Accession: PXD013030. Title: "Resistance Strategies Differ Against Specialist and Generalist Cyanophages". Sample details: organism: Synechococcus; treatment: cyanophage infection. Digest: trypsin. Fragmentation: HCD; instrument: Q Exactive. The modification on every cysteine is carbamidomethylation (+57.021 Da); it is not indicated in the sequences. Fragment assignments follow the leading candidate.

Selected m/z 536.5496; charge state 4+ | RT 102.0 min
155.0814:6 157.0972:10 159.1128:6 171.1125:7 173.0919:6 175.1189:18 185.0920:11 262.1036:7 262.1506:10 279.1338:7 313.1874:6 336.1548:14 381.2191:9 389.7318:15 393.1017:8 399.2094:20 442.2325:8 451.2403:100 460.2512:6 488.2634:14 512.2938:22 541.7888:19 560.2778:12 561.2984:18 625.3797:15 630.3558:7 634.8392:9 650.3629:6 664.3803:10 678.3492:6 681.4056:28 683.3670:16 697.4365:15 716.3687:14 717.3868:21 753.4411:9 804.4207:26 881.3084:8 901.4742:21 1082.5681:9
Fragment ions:
175.1189,y(1) +R
262.1506,y(2) +S
399.2094,y(3) +H
512.2938,y(4) +L
625.3797,y(5) +L
753.4411,y(6) +Q
1082.5681,y(10)
541.7888,y(10)^2
634.8392,y(12)^2 +SV
683.3670,y(13)^2 +P
488.2634,y(14)^3 +P
681.4056,b(6)
389.7318,b(7)^2 +P
664.3803,b(6)-17
381.2191,b(7)-17^2
Likeliest peptide: KLRPGEPPSVSGGQQLLHSR
Confidence: very high
Modified residues: none
Molecular formula: C92H155N31O28
Intensity explained: 39%
Order not fixed by the main ion series: K1-E6, S9-V10, S11-Q14